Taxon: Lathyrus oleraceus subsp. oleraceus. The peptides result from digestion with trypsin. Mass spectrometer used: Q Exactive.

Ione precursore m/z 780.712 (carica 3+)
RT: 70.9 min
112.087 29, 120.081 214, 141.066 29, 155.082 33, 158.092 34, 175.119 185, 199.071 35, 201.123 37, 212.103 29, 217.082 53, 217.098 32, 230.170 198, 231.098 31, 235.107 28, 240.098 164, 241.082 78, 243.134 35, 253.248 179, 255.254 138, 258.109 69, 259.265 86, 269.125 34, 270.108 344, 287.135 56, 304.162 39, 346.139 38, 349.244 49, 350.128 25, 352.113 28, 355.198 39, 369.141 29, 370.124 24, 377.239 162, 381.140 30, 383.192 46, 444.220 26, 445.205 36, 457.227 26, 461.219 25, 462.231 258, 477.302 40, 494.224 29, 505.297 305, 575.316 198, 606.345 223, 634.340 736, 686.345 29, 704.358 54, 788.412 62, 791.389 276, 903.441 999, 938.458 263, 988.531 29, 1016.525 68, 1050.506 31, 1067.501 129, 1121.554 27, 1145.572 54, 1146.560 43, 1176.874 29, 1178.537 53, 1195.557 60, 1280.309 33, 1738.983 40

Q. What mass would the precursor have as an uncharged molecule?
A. 2339.114 Da [(m/z − 1.00728) × 3].

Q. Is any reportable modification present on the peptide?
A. Yes, list a TMT 6/10/11-plex tag on the N-terminus.

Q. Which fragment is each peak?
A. b6 903.441; b3 634.340; int(PGD) 270.108; b2 505.297; y7 791.389; y8 938.458; y4 462.231; a3 606.345; imm F 120.081; tag ion 230.170; y5 575.316; y1 175.119; int(QE-H2O) 240.098; b1 377.239; y9 1067.501; int(QE) 258.109; b7 1016.525; b5 788.412; y10 1195.557; y2-NH3 287.135; b8 1145.572; y6 704.358; int(SE) 217.082; y10-NH3 1178.537; a1 349.244; int(PGDI) 383.192; a2 477.302; y2 304.162; y4-NH3 445.205; int(SE-H2O) 199.071; int(IE) 243.134; y1-NH3 158.092; int(PG) 155.082; int(FS-H2O) 217.098; int(TE) 231.098; y6-H2O 686.345; a7 988.531; imm R-NH3 112.087; int(FS) 235.107; y4-H2O 444.220; y8-NH3++ 461.219

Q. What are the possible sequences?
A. (+229.16)-FQEPGDIEQEFSEIGTER
Posterior probability: 0.99